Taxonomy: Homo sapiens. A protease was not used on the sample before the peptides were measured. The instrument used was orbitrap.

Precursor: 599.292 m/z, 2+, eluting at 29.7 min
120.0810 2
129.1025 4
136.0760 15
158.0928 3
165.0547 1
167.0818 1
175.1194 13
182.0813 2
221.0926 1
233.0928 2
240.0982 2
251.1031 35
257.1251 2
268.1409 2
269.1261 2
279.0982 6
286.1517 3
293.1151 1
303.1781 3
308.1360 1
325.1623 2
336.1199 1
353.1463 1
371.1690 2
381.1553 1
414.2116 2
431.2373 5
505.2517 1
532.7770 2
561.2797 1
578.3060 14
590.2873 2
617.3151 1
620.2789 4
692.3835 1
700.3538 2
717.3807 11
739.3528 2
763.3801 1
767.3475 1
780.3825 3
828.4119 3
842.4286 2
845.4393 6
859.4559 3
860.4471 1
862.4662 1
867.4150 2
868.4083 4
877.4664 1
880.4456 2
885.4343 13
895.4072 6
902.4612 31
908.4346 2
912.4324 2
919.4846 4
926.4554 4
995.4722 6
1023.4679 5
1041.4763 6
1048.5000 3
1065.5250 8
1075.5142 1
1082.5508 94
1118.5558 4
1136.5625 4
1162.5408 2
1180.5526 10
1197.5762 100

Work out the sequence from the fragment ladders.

Precursor m/z 599.292, charge 2+, neutral mass 1196.569 Da.

y ladder (C-terminus first), start = water + proton (19.018):
y1 175.1194: +156.1016 = R
y2 303.1781: +128.0587 = Q
y3 431.2373: +128.0592 = Q
y4 578.3060: +147.0687 = F
y6 862.4662: +284.1602 = a gap consistent with Q + R
y7 919.4846: +57.0184 = G
y8 1082.5508: +163.0662 = Y
End of the y ladder to MH+: 115.03 = D

b ladder, read from the N-terminal end, beginning with a proton (1.007):
b2 279.0982: +278.0909 = a gap consistent with D + Y, or F + M, or M + M(+15.99)
b3 336.1199: +57.0217 = G
b5 620.2789: +284.1590 = a gap consistent with Q + R
b6 767.3475: +147.0686 = F
b7 895.4072: +128.0597 = Q
b8 1023.4679: +128.0607 = Q
Mass difference, last b ion to MH+ minus H2O: 156.10 = R

The steps fix DYG<284.1590>FQQR, where a mass stands for residues that they leave open.

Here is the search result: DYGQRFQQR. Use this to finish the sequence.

- QR: calculated 284.160, observed 284.1590
Calculated mass 1196.569 Da; observed 1196.569 Da.

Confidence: 99%
Identified fragments:
mz,ion
120.0810,imm F
136.0760,imm Y
158.0928,y1-NH3+
175.1194,y1+
221.0926,int. YG
251.1031,a2+
257.1251,int. QQ
279.0982,b2+
286.1517,y2-NH3+
303.1781,y2+
336.1199,b3+
414.2116,y3-NH3+
431.2373,y3+
505.2517,int. YGQR
561.2797,y4-NH3+
578.3060,y4+
590.2873,precursor-H2O++
620.2789,b5+
717.3807,y5-NH3+
739.3528,a6+
767.3475,b6+
845.4393,y6-NH3+
862.4662,y6+
867.4150,a7+
895.4072,b7+
902.4612,y7-NH3+
919.4846,y7+
995.4722,a8+
1023.4679,b8+
1065.5250,y8-NH3+
1082.5508,y8+
1197.5762,precursor+